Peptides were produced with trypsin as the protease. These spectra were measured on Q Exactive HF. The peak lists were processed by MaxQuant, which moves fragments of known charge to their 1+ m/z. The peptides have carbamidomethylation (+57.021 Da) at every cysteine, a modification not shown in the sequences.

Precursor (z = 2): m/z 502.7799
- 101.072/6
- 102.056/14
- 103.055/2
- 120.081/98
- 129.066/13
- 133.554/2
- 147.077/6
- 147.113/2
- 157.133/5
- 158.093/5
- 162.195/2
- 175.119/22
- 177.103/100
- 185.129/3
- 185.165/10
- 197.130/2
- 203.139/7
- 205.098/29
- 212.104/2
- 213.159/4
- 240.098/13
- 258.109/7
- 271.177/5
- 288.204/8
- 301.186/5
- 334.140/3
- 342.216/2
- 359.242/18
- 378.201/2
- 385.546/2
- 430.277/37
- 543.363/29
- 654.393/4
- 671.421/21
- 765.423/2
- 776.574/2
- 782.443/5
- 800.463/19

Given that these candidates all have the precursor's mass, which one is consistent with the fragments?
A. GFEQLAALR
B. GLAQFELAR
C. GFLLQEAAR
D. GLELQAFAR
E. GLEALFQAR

A, namely GFEQLAALR.

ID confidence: almost certain, 99%
Ions assigned:
m/z 101.07: Imm-Q
m/z 102.06: Imm-E
m/z 120.08: Imm-F
m/z 157.13: int. LA-CO
m/z 158.09: y1-NH3
m/z 175.12: y1
m/z 177.10: a2
m/z 185.13: int. LA
m/z 205.10: b2
m/z 240.10: int. EQ-H2O
m/z 258.11: int. EQ
m/z 271.18: y2-NH3
m/z 288.20: y2
m/z 334.14: b3
m/z 342.22: y3-NH3
m/z 359.24: y3
m/z 430.28: y4
m/z 543.36: y5
m/z 654.39: y6-NH3
m/z 671.42: y6
m/z 800.46: y7